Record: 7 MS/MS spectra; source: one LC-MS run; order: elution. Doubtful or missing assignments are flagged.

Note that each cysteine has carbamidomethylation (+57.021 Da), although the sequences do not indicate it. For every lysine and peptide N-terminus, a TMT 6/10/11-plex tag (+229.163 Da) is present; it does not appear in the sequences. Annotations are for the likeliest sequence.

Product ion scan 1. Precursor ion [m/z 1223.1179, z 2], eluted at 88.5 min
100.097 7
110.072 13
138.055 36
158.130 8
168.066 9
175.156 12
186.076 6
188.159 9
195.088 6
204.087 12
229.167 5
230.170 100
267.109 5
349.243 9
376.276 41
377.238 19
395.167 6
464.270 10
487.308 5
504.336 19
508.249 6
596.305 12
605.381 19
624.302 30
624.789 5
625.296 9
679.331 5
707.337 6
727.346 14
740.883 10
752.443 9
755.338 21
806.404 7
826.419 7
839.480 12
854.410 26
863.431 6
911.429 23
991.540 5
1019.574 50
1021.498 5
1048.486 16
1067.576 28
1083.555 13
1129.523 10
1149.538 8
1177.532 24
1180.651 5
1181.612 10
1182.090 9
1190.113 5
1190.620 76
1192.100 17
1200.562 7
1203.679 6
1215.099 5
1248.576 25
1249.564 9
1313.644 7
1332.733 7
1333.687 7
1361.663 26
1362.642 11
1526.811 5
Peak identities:
y1 +K 376.276
y2 +Q 504.336
y3 +T 605.381
y4 +F 752.443
y5 +S 839.480
y7 +PM(ox) 1083.555
b1 +F 377.238
b2 +S 464.270
b3 +C 624.302
b4 +M 755.338
b5 +V 854.410
b6 +G 911.429
b7 +H 1048.486
b8 +E 1177.532
b9 +A 1248.576
b9++ 624.789
b10 +L 1361.663
y2-NH3 487.308
y7-CH4SO 1019.574
y10-CH4SO 1332.733
y12-CH4SO 1526.811
a1 349.243
a3 596.305
a4 727.346
a5 826.419
a8 1149.538
precursor-CH4SO++ 1190.620
GHEA internal 395.167
immonium H 110.072
cleaved tag 230.170
b9++ isotope 625.296
Likeliest peptide: FSCMVGHEALPM(ox)SFTQK at M+1 (prob. 0.90); FSCMVGHEALP(ox)MSFTQK at M+1 (prob. 0.10)
These differ only in where the modification sits.
Modifications: oxidation on M12 | Elemental formula: C102[13C]8H172N24[15N]2O30S3 | Theoretical neutral mass: 2443.2104 Da | Share of listed intensity explained: 69% | Cleavages seen: 15 of 16 | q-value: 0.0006 | Order not fixed by the main ion series: P11-M12

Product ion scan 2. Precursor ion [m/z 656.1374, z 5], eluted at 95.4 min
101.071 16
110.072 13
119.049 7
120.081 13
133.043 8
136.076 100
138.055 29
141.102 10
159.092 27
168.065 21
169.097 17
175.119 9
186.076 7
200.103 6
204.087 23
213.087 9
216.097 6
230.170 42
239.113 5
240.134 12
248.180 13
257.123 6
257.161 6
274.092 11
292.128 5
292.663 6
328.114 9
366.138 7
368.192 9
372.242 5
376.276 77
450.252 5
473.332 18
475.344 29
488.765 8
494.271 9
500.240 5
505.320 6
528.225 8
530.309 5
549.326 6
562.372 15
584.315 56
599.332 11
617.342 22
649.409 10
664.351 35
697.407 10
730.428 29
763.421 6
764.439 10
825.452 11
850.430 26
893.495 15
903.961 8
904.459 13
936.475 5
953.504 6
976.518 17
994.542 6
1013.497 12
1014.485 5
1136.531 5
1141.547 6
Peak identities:
y1 +K 376.276
y2 +V 475.344
y3 +S 562.372
y4 +S 649.409
y5 +D 764.439
y7 +PD 976.518
y7++ 488.765
y8 +C 1136.531
b2 +AA 372.242
b4 +TG 530.309
b5 +S 617.342
b6 +L 730.428
b7 +Y 893.495
b8 +T 994.542
y14-H2O++ 850.430
b5-H2O 599.332
PAA internal 240.134
PDD internal 328.114
PAAQ internal 368.192
PAAQC internal 528.225
immonium Q 101.071
immonium C(cam) 133.043
immonium Y 136.076
cleaved tag 230.170
Likeliest peptide: AATGSLYTM(ox)SSQLTLPAAQCPDDSSVK at M+3 (prob. 0.85); AATGSLYTMSSQLTLP(ox)AAQCPDDSSVK at M+3 (prob. 0.10)
These differ only in where the modification sits.
Modifications: oxidation on M9 | Elemental formula: C133[13C]8H231N33[15N]2O49S2 | Theoretical neutral mass: 3272.6310 Da | Share of listed intensity explained: 51% | Cleavages seen: 13 of 26 | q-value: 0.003 | Order not fixed by the main ion series: A1-A2, T3-G4, M9-Q19, P21-D22

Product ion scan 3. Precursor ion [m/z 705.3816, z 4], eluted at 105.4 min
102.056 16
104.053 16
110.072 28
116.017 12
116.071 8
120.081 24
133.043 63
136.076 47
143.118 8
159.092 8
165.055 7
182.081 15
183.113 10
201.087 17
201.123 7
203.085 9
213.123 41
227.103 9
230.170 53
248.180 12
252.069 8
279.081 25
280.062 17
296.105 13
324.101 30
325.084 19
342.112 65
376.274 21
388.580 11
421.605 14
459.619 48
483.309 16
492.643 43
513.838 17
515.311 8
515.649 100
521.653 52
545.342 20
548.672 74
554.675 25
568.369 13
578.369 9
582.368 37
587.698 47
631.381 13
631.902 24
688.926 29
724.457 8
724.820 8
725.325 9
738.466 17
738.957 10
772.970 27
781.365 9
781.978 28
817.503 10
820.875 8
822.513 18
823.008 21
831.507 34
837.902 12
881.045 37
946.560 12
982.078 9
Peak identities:
y1 +Y 182.081
y2 +C 342.112
b6++ 513.838
b7++ +H 582.368
b7+++ 388.580
b8++ +V 631.902
b8+++ 421.605
b9++ +N 688.926
b9+++ 459.619
b10++ +V 738.466
b10+++ 492.643
b11++ +S 781.978
b11+++ 521.653
b12++ +V 831.507
b12+++ 554.675
b13++ +V 881.045
b13+++ 587.698
b14++ +M 946.560
b14+++ 631.381
b15++ +A 982.078
y2-H2O 324.101
b11-H2O++ 772.970
b12-H2O++ 822.513
AE internal 201.087
MA internal 203.085
immonium E 102.056
immonium M 104.053
immonium H 110.072
immonium C(cam) 133.043
immonium Y 136.076
cleaved tag 230.170
b12-H2O++ isotope 823.008
Likeliest peptide: LAGKPTHVNVSVVMAEVDGICY at M+1 (prob. 0.99)
Modifications: only the fixed ones | Elemental formula: C119[13C]8H207N29[15N]2O36S2 | Theoretical neutral mass: 2816.4971 Da | Share of listed intensity explained: 62% | Cleavages seen: 12 of 21 | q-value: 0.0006 | Order not fixed by the main ion series: L1-T6, E16-I20

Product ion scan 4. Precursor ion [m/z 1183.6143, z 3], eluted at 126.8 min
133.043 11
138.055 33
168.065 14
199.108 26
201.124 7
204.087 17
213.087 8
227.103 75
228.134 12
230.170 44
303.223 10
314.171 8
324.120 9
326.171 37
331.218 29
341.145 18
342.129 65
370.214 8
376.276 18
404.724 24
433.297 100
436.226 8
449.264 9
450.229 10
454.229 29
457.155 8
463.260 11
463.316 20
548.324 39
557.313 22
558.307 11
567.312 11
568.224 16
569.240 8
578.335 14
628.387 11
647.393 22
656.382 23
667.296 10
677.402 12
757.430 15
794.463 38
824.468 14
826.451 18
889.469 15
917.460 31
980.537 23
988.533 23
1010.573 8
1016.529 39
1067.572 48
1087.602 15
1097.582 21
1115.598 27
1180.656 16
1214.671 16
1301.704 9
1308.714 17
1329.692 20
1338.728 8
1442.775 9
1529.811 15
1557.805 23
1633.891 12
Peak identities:
y1 +K 376.276
y2 +G 433.297
y3 +D 548.324
y4 +V 647.393
y5 +F 794.463
y6 +W 980.537
y7 +S 1067.572
y8 +I 1180.656
y9 +Q 1308.714
y12 +PEV 1633.891
b1 +T 331.218
b3 +PE 557.313
b4 +V 656.382
b5 +T 757.430
b6 +C 917.460
b7 +V 1016.529
b8 +V 1115.598
b8-H2O 1097.582
b13-H2O++ 826.451
a1 303.223
a4 628.387
a6 889.469
a7 988.533
a8 1087.602
PE-CO internal 199.108
VT internal 201.124
DP internal 213.087
PE internal 227.103
VQ internal 228.134
EDP-H2O internal 324.120
PEV internal 326.171
EDP internal 342.129
PEVQ internal 454.229
PEVQI internal 567.312
immonium C(cam) 133.043
cleaved tag 230.170
Likeliest peptide: TPEVTCVVLDLGREDPEVQISWFVDGK at M+2 (prob. 0.90)
Modifications: only the fixed ones | Elemental formula: C153[13C]8H254N36[15N]2O49S | Theoretical neutral mass: 3545.8482 Da | Share of listed intensity explained: 72% | Cleavages seen: 17 of 26 | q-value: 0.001 | Order not fixed by the main ion series: P2-E3, L9-D15, P16-V18

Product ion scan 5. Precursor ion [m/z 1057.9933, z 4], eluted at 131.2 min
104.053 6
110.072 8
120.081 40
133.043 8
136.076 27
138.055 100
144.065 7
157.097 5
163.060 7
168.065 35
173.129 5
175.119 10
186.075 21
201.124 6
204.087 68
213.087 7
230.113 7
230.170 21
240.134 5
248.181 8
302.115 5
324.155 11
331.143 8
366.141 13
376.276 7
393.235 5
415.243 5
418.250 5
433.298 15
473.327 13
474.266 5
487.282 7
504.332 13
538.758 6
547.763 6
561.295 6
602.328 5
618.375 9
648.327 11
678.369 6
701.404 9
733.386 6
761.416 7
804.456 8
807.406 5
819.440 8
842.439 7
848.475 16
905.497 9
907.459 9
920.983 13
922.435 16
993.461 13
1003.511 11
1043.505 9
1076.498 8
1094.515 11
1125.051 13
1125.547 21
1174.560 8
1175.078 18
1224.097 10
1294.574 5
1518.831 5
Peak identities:
y1 +R 175.119
y4 +GIE 474.266
y5 +S 561.295
y6 +S 648.327
y7 +L 761.416
y9 +NQ 1003.511
b1 +Y 393.235
b4 +LGD 678.369
b5 +E 807.406
b6 +D 922.435
b7 +A 993.461
b8 +T 1094.515
b8-H2O 1076.498
b10-H2O 1294.574
immonium M 104.053
immonium F 120.081
immonium C(cam) 133.043
immonium Y 136.076
cleaved tag 230.170
Likeliest peptide: YLGDEDATMSILDISMM(ox)TGFSPDTCDLNQLSSGIER at M+1 (prob. 0.35); YLGDEDATMSILDISM(ox)MTGFSPDTCDLNQLSSGIER at M+1 (prob. 0.35); YLGDEDATM(ox)SILDISMMTGFSPDTCDLNQLSSGIER at M+1 (prob. 0.10); YLGDEDATMSILDISMMTGFSP(ox)DTCDLNQLSSGIER at M+1 (prob. 0.05)
These differ only in where the modification sits.
Source protein: Complement C3 (C3, A0A8C0NYP3)

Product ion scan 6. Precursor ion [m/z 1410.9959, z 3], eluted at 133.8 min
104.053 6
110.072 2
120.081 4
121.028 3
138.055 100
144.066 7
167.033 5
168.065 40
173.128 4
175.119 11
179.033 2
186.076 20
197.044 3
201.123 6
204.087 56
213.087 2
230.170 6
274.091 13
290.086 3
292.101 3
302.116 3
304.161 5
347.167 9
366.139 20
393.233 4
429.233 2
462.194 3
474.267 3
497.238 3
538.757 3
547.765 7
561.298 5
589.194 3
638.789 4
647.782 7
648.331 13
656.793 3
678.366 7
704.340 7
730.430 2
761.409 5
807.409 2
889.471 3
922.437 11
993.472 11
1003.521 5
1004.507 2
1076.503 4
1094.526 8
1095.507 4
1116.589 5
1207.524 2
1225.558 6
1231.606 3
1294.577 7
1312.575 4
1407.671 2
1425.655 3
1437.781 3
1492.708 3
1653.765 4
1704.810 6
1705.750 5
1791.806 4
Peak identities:
y1 +R 175.119
y2 +E 304.161
y4 +GI 474.267
y5 +S 561.298
y6 +S 648.331
y7 +L 761.409
y8 +Q 889.471
y9 +N 1003.521
y10 +L 1116.589
y13 +TCD 1492.708
y15 +PD 1704.810
y16 +S 1791.806
b1 +Y 393.233
b4 +LGD 678.366
b5 +E 807.409
b6 +D 922.437
b7 +A 993.472
b8 +T 1094.526
b9 +M 1225.558
b10 +S 1312.575
b11 +I 1425.655
b13 +LD 1653.765
b8-H2O 1076.503
b10-H2O 1294.577
b11-H2O 1407.671
SILD internal 429.233
PDTCD internal 589.194
immonium M 104.053
immonium F 120.081
cleaved tag 230.170
Likeliest peptide: YLGDEDATMSILDISMM(ox)TGFSPDTCDLNQLSSGIER at M+3 (prob. 0.45); YLGDEDATMSILDISM(ox)MTGFSPDTCDLNQLSSGIER at M+3 (prob. 0.45)
These differ only in where the modification sits.
Source protein: Complement C3 (C3, A0A8C0NYP3)

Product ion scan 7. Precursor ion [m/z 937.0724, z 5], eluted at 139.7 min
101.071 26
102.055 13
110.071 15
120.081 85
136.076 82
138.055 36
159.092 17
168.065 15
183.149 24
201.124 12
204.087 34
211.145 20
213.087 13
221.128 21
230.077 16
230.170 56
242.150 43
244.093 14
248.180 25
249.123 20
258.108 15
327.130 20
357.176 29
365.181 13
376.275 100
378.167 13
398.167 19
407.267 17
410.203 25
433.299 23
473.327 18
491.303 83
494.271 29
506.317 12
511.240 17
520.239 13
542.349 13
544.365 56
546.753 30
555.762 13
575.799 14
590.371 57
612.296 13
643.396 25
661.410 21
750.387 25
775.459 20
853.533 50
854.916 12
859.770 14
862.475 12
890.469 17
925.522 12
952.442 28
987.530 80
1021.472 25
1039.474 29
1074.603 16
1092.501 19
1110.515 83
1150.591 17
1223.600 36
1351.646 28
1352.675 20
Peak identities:
y1 +K 376.275
y2 +D 491.303
y3 +V 590.371
y4 +A 661.410
y5 +N 775.459
y6 +D 890.469
y7 +P 987.530
y7++ 494.271
y8 +Y 1150.591
y8++ 575.799
b2 +IY 506.317
b4 +ED 750.387
b6 +SD 952.442
b7 +S 1039.474
b8 +A 1110.515
b9 +L 1223.600
b10 +Q 1351.646
y4-H2O 643.396
b7-H2O 1021.472
b8-H2O 1092.501
PL-CO internal 183.149
VT internal 201.124
PL internal 211.145
PD internal 213.087
TF-CO internal 221.128
DN internal 230.077
LQ internal 242.150
QD internal 244.093
TF internal 249.123
QE internal 258.108
PDN internal 327.130
LQD internal 357.176
TFE internal 378.167
PDNA internal 398.167
YQEV internal 520.239
immonium Q 101.071
immonium E 102.055
immonium F 120.081
immonium Y 136.076
cleaved tag 230.170
Likeliest peptide: IYEDSDSALQLQDFYQEVANPLLTAVTFEYPDNAVDK at M+1 (prob. 0.55); IYEDSDSALQLQDFYQEVAN(deam)PLLTAVTFEYPDNAVDK (prob. 0.15); IYEDSDSALQLQ(deam)DFYQEVANPLLTAVTFEYPDNAVDK (prob. 0.10)
The extra dalton could be deamidation or an isotope peak.
Source protein: Inter-alpha-trypsin inhibitor heavy chain 4 (ITIH4, A0A8C0M760)

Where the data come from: This one is from Canis lupus familiaris. Plasma proteome profiles of dogs with pyometra, a uterine inflammatory disease from secondary bacterial infection, were compared with clinically healthy dogs. Six healthy and six affected bitches were analysed with TMT sixplex labelling, with a pooled internal standard in each set. Recorded for this sample: material: blood plasma. Digestion enzyme: trypsin. Mass spectrometer used: Q Exactive Plus.